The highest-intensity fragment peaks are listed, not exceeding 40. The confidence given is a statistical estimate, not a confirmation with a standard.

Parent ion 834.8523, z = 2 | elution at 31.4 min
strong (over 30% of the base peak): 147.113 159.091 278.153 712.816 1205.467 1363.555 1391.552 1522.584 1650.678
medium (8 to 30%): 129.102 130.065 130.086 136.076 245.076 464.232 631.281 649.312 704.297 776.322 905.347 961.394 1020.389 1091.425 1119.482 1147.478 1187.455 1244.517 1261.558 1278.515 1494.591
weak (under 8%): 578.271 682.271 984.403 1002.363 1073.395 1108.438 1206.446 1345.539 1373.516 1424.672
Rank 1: EDYPERDDANWMK
Probability correct: 99%
Molecular formula: C71H101N19O26S | Precursor error: +0.9 ppm | Share of listed intensity explained: 79% | Bond coverage: 7 of 12 | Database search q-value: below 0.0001 | Protein: Succinate dehydrogenase [ubiquinone] flavoprotein subunit, mitochondrial (SMACR_01605, A0A8S9A099) | Protein positions: 597-609 | Order not shown by the fragments: E1-D2, P4-D8
Annotation:
129.102,y1-H2O
130.086,y1-NH3
136.076,Y immonium
147.113,y1
159.091,W immonium
245.076,b2
278.153,y2
464.232,y3
578.271,y4
631.281,y10++
649.312,y5
704.297,y11-NH3++
712.816,y11++
1020.389,b8
1091.425,b9
1147.478,y9-NH3
1187.455,b10-H2O
1205.467,b10
1261.558,y10
1363.555,a11
1391.552,b11
1494.591,a12
1522.584,b12

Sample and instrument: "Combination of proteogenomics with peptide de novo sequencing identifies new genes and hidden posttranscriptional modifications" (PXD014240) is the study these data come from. The material is from Sordaria macrospora. Recorded for this sample: strain: R19027 (wild type); genotype: wild type; genome: PRJNA391581; material: mycelium; time: 7 days; medium: BMM liquid medium; method: trypsin digestion, pH 8. Proteolysis was carried out with trypsin.